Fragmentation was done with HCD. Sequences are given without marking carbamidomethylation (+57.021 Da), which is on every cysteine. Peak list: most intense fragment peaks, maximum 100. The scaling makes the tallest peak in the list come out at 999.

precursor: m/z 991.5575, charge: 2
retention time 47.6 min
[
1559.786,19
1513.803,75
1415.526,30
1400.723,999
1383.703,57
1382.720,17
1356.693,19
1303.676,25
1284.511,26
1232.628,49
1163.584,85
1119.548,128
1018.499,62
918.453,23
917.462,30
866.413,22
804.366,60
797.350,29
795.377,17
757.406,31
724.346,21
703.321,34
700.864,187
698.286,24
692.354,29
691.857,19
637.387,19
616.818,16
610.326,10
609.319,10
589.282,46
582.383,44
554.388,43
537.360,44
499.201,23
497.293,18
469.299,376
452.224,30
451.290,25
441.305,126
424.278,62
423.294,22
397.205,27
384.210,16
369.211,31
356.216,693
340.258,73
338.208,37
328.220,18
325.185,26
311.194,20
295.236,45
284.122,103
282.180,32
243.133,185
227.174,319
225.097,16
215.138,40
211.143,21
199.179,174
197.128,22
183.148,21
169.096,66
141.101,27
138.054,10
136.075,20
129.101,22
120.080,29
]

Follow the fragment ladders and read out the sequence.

Neutral precursor mass: 1981.100 Da, from m/z 991.5575 at charge 2+.

Starting from water plus a proton (19.018), the y series reads from the C-terminus:
y 452.224: +433.206 = an unassigned stretch
y 589.282: +137.058 = H
y 703.321: +114.039 = N
y 804.366: +101.045 = T
y 917.462: +113.096 = L/I
y 1018.499: +101.037 = T
y 1119.548: +101.049 = T
y 1232.628: +113.080 = L/I
y 1303.676: +71.048 = A
y 1400.723: +97.047 = P
y 1513.803: +113.080 = L/I
What is left from the last y ion to MH+: 468.30 = an unassigned stretch

b series, N-terminal residue first, counted from a proton (1.007):
b2 227.174: +226.167 = possibly L/I + L/I
b3 356.216: +129.042 = E
b4 469.299: +113.083 = L/I
b5 582.383: +113.084 = L/I

Sequence with mass gaps: (226.167 Da)ELLPALTTLTNH(433.206 Da). Leu and Ile weigh the same, so both are written L.

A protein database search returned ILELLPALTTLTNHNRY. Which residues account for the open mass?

IL weighs 226.168, for the gap of 226.167.
NRY weighs 433.207, for the gap of 433.206.
The peptide's calculated mass is 1981.100 Da.

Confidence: confident, 99%
Assigned peaks: 136.075 is imm. Y | 141.101 is internal-PA-28 | 169.096 is internal-PA | 183.148 is internal-LP-28 | 197.128 is internal-LT-18 | 199.179 is a2 | 211.143 is internal-LP | 215.138 is internal-LT | 227.174 is b2 | 243.133 is internal-LE | 282.180 is internal-LPA | 328.220 is a3 | 338.208 is b3-18 | 356.216 is b3 | 441.305 is a4 | 451.290 is b4-18 | 452.224 is y3 | 469.299 is b4 | 554.388 is a5 | 582.383 is b5 | 589.282 is y4 | 616.818 is y10^2 | 691.857 is y12-18^2 | 692.354 is y12-17^2 | 700.864 is y12^2 | 703.321 is y5 | 757.406 is y13^2 | 804.366 is y6 | 917.462 is y7 | 1018.499 is y8 | 1119.548 is y9 | 1232.628 is y10 | 1303.676 is y11 | 1382.720 is y12-18 | 1383.703 is y12-17 | 1400.723 is y12 | 1513.803 is y13